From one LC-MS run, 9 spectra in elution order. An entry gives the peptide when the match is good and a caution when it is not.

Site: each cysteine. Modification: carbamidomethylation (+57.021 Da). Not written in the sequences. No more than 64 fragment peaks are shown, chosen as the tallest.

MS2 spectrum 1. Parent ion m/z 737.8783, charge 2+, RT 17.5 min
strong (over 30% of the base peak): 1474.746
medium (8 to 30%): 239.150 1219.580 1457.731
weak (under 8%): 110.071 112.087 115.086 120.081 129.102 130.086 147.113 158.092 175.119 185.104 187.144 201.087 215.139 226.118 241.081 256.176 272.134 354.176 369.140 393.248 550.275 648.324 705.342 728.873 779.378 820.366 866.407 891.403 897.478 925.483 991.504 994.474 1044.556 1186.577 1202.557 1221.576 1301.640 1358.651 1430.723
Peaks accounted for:
  175.119 y1
  550.275 y4
  779.378 y6
  866.407 y7
  994.474 y8
  1219.580 y10
  256.176 b2
  925.483 b8
  158.092 y1-17
  272.134 y2-17
  1202.557 y10-17
  1358.651 y11-17
  239.150 b2-17
  728.873 precursor-18(2+)
  1474.746 precursor
  354.176 internal PQQ
  112.087 imm R-17
  120.081 imm F
Top candidate: VRPQQSTQFNNR
Posterior probability: 0.99
Chemical formula: C61H99N23O20

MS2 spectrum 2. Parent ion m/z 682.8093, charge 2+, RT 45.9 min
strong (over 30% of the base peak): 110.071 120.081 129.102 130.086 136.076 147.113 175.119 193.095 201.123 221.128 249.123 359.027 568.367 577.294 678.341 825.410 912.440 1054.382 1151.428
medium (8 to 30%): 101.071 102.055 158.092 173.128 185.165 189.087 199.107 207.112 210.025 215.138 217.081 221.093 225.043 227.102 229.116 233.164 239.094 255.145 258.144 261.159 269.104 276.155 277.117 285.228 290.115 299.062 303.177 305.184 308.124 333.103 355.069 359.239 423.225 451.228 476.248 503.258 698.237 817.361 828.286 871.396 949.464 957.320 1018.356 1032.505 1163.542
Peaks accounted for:
  175.119 y1
  503.258 y4
  949.464 y8
  269.104 b2
  158.092 y1-17
  1032.505 y9-64
  101.071 imm Q
  102.055 imm E
  110.071 imm H
  120.081 imm F
Top candidate: HMM[Oxidation]AFIDQEAR
Posterior probability: 0.90
Chemical formula: C57H89N17O18S2

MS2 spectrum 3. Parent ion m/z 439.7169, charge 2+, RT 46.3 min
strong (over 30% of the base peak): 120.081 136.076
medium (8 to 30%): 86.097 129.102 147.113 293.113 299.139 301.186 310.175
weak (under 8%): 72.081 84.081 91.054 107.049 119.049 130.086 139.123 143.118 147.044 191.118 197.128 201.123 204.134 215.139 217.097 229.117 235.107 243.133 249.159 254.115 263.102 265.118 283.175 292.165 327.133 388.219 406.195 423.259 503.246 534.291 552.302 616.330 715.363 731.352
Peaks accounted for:
  147.113 y1
  204.134 y2
  301.186 y3
  388.219 y4
  503.246 y5
  616.330 y6
  731.352 y7
  263.102 b2
  129.102 y1-18
  130.086 y1-17
  283.175 y3-18
  235.107 a2
  84.081 imm K-17
  86.097 imm L/I
  120.081 imm F
Top candidate: FDLDSPGK
Posterior probability: 0.99
Chemical formula: C39H59N9O14

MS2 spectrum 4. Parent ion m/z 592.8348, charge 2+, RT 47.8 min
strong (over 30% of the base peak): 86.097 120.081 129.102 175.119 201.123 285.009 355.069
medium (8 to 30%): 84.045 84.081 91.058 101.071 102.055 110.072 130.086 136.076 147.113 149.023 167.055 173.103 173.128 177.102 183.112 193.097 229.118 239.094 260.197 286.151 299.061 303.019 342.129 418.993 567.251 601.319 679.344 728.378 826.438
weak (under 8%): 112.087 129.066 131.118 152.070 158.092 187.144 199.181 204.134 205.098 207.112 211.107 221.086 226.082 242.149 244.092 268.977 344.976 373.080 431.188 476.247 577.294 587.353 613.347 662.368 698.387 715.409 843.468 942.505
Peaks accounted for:
  147.113 y1
  260.197 y2
  587.353 y5
  715.409 y6
  843.468 y7
  229.118 b2
  129.102 y1-18
  130.086 y1-17
  698.387 y6-17
  826.438 y7-17
  211.107 b2-18
  102.055 a1
  201.123 a2
  84.045 imm E-18
  84.081 imm K-17
  86.097 imm L/I
  101.071 imm Q
Top candidate: EVLQQNNVLK
Posterior probability: 0.99
Chemical formula: C51H89N15O17

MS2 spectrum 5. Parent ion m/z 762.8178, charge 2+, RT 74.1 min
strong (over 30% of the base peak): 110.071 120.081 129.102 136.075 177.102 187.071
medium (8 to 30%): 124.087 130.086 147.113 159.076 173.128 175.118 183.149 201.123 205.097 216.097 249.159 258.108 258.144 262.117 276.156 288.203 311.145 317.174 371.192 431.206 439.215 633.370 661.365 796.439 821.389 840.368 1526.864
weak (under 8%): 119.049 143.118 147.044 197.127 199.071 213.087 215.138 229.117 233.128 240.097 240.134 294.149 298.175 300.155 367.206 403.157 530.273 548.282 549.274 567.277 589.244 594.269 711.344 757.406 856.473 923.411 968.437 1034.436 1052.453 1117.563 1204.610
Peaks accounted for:
  147.113 y1
  276.156 y2
  439.215 y3
  567.277 y4
  840.368 y7
  205.097 b2
  262.117 b3
  129.102 y1-18
  130.086 y1-17
  258.144 y2-18
  549.274 y4-18
  923.411 y8-64
  1052.453 y9-64
  177.102 a2
  120.081 imm F
  136.075 imm Y
Top candidate: GFGFEM[Oxidation]GSEQYEK
Posterior probability: 0.99
Chemical formula: C67H93N15O24S

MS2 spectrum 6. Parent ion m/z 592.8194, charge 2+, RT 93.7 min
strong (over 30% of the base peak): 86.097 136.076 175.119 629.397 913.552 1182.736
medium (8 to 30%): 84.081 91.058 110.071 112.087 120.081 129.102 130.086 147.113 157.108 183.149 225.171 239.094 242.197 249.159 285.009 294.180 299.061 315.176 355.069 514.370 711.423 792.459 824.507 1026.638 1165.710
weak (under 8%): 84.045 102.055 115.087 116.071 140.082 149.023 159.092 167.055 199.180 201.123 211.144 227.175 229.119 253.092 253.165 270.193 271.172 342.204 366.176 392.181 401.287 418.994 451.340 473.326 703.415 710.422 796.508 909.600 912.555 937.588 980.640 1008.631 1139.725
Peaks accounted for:
  147.113 y1
  294.180 y2
  129.102 y1-18
  130.086 y1-17
  392.181 y3-17
  342.204 internal DLL
  366.176 internal HDL
  84.081 imm K-17
  86.097 imm L/I
  110.071 imm H
  120.081 imm F
Top candidate: SPHDLLLDFK
Posterior probability: 0.60

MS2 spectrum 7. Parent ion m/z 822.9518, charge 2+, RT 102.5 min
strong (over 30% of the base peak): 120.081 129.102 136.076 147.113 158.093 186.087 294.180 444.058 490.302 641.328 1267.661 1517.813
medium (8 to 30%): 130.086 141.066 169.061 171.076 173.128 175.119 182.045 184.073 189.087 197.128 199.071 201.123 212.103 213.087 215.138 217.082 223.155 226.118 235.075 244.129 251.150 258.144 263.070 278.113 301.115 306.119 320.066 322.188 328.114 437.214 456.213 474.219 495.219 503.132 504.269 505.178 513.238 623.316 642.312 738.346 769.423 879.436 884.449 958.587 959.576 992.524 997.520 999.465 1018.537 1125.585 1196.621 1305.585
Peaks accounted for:
  147.113 y1
  294.180 y2
  490.302 y4
  217.082 b2
  474.219 b4
  129.102 y1-18
  130.086 y1-17
  199.071 b2-18
  456.213 b4-18
  189.087 a2
  120.081 imm F
Top candidate: TDKENVAGVQLPVFK
Posterior probability: 0.90
Chemical formula: C74H121N19O23

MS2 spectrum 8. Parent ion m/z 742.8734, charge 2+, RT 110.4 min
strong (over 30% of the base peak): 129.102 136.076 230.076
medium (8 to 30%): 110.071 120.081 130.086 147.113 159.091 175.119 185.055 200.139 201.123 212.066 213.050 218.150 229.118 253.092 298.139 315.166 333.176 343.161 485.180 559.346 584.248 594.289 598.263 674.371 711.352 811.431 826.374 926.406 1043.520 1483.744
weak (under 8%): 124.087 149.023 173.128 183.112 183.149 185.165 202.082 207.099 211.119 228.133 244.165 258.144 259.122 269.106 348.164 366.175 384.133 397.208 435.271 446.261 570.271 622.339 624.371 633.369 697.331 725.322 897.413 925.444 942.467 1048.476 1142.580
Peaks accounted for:
  147.113 y1
  218.150 y2
  333.176 y3
  446.261 y4
  559.346 y5
  674.371 y6
  811.431 y7
  942.467 y8
  1043.520 y9
  1142.580 y10
  230.076 b2
  343.161 b3
  926.406 b8
  129.102 y1-18
  130.086 y1-17
  200.139 y2-18
  201.123 y2-17
  397.208 y7-18(2+)
  925.444 y8-17
  212.066 b2-18
  213.050 b2-17
  202.082 a2
  315.166 a3
  228.133 internal NL
  229.118 internal DI
  253.092 internal HD
  269.106 internal MH
  366.175 internal HDI
  384.133 internal MHD
  485.180 internal TMHD
  110.071 imm H
Top candidate: DNLVTMHDILDAK
Posterior probability: 0.99
Chemical formula: C63H105N17O22S

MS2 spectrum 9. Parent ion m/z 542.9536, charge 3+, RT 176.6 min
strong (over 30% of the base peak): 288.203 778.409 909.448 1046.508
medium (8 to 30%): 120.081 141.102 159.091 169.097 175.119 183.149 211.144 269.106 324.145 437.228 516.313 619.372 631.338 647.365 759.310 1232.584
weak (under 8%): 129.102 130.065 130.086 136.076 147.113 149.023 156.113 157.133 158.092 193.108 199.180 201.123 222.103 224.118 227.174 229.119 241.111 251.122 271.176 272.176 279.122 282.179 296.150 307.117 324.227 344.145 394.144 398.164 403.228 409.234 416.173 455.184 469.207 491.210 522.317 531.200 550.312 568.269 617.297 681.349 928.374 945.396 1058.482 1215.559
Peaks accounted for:
  175.119 y1
  288.203 y2
  403.228 y3
  516.313 y4
  631.338 y5
  778.409 y6
  909.448 y7
  1046.508 y8
  1232.584 y9
  169.097 b2
  282.179 b3
  158.092 y1-17
  271.176 y2-17
  1215.559 y9-17
  141.102 a2
  183.149 internal PI-28
  199.180 internal IL-28
  201.123 internal DL-28
  211.144 internal PI
  227.174 internal IL
  229.119 internal DL
  241.111 internal HM-28
  269.106 internal HM
  296.150 internal WH-28
  324.145 internal WH
  324.227 internal PIL
  344.145 internal DLD
  394.144 internal MFD
  416.173 internal HMF
  437.228 internal LWH
  455.184 internal WHM
  491.210 internal FDLD
  531.200 internal HMFD
  550.312 internal ILWH
  568.269 internal LWHM
  647.365 internal PILWH
  120.081 imm F
  159.091 imm W
Top candidate: APILWHMFDLDLR
Posterior probability: 0.99
Chemical formula: C77H115N19O18S

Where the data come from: Derived from Schistosoma mansoni. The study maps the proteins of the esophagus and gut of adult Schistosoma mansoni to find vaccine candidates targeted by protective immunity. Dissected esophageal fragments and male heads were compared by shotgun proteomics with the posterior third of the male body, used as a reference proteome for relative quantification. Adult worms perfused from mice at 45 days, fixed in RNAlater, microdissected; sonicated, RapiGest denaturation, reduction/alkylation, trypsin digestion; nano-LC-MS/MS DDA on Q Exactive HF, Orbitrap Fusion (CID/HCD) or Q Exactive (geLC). Recorded for this sample: material: male posterior third (back end); time: adult, 45 days after mouse infection; sex: male. Proteins were proteolysed with trypsin.